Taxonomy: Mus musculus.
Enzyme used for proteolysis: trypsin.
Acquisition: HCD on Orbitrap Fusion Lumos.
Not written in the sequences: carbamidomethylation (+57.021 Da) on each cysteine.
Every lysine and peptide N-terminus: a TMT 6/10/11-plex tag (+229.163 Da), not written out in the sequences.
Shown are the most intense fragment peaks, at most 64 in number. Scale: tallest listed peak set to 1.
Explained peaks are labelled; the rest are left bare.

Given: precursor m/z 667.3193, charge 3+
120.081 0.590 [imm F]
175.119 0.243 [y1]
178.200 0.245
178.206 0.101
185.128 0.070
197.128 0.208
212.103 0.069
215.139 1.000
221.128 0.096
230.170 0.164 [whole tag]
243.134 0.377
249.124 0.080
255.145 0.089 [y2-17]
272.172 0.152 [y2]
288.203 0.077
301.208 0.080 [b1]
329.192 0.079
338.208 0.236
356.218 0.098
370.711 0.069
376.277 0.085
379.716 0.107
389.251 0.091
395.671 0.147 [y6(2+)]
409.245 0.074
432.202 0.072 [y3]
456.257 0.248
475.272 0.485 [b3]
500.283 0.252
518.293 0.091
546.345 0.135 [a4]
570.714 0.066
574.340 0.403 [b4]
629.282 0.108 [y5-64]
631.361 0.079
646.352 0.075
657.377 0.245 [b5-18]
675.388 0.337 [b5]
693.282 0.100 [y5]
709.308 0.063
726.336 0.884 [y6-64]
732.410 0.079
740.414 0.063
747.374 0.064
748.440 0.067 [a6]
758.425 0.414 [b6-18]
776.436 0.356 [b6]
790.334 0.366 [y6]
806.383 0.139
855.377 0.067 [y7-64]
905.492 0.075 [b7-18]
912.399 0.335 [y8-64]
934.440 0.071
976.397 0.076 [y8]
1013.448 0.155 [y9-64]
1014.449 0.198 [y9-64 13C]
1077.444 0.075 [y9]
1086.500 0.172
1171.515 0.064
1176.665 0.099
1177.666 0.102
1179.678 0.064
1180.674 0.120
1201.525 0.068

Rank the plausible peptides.
* ASSVTTFTGEPNM(+15.99)CPR, probability 99%

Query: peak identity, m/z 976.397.
The peak at m/z 976.397 belongs to y8, i.e. the last 8 residues (GEPNMCPR), charge 1+.

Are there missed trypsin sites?
Zero.

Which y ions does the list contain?
y1, y2, y3, y5, y6, y8 and y9.